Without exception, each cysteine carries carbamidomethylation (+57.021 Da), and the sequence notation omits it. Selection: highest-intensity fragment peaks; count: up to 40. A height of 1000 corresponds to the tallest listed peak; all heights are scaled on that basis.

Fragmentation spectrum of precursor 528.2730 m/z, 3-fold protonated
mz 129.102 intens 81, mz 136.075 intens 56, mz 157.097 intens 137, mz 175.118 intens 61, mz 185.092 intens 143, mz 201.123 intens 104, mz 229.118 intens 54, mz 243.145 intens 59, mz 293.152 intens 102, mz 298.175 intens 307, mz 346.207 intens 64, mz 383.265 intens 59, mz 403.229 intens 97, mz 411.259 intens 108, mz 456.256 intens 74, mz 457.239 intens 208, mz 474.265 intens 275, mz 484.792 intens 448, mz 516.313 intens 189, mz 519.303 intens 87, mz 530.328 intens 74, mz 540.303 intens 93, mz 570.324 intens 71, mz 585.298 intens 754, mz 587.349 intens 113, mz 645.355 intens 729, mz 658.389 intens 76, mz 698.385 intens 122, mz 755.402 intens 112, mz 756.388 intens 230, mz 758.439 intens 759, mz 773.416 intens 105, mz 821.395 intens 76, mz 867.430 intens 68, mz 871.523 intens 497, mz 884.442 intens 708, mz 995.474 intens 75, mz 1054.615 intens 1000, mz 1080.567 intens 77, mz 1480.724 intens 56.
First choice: not identified
Precursor neutral mass: 1581.797 Da

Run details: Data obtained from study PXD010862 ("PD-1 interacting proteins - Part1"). Sample: Mus musculus. The study identifies proteins interacting with the coinhibitory receptor PD-1 in primary mouse CD4+ effector T cells by affinity purification of endogenously Twin-Strep-tagged PD-1 followed by mass spectrometry. Cells from PD-1-OST knock-in mice and from wild-type control mice were left unstimulated or treated with pervanadate for 2, 5 or 15 min, in three independent biological replicates. Experimental condition: material: CD4+ effector T cells; extract: Strep-Tactin affinity purification of PD-1 complexes. Protein cleavage by trypsin. The mass spectrometer used for acquisition was Orbitrap Fusion Lumos. Multiply charged fragments may be listed at their singly charged m/z, since the data were charge-deconvoluted.